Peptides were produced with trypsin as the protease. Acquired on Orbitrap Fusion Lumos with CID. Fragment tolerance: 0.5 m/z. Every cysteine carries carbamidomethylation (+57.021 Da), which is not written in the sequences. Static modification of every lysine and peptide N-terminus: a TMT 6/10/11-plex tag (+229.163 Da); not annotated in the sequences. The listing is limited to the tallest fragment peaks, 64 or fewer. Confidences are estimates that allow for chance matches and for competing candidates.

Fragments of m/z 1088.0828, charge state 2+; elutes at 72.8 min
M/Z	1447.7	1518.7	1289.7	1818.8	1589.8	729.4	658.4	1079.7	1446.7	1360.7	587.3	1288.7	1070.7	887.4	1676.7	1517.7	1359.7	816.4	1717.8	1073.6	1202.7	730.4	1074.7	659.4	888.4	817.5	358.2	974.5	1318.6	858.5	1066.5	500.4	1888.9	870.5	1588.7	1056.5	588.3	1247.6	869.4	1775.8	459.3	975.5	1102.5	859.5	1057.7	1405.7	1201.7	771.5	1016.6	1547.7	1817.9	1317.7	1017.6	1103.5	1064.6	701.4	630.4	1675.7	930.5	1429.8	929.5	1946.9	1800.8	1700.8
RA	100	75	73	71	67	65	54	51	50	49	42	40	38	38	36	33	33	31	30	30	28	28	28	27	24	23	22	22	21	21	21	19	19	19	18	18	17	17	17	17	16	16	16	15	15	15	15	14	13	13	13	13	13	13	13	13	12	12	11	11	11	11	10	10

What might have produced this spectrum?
{"QTQAASASQGSASAAEVLLR": "99%"}

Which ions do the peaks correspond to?
b1 = 358.2, b2 = 459.3, y4 = 500.4, b3 = 587.3, b3 isotope = 588.3, a4 = 630.4, b4 = 658.4, b4 isotope = 659.4, a5 = 701.4, b5 = 729.4, b5 isotope = 730.4, y7 = 771.5, b6 = 816.4, y8 = 858.5, b7-H2O = 869.4, b7-NH3 = 870.5, b7 = 887.4, b7 isotope = 888.4, y9 = 929.5, b8 = 974.5, b8 isotope = 975.5, y10 = 1016.6, y11-NH3 = 1056.5, y11 = 1073.6, b9 = 1102.5, b9 isotope = 1103.5, y12 = 1201.7, y13 = 1288.7, b12 = 1317.7, y14 = 1359.7, y15-NH3 = 1429.8, y15 = 1446.7, y16 = 1517.7, y17 = 1588.7, b16 = 1675.7, y19-NH3 = 1800.8, y19 = 1817.9

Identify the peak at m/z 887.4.
Ion b7 is the peak at m/z 887.4: the first 7 residues (QTQAASA), charge 1+.

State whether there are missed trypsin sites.
No missed cleavages.

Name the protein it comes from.
BOS complex subunit NCLN (NCLN, Q969V3), residues 158 to 177.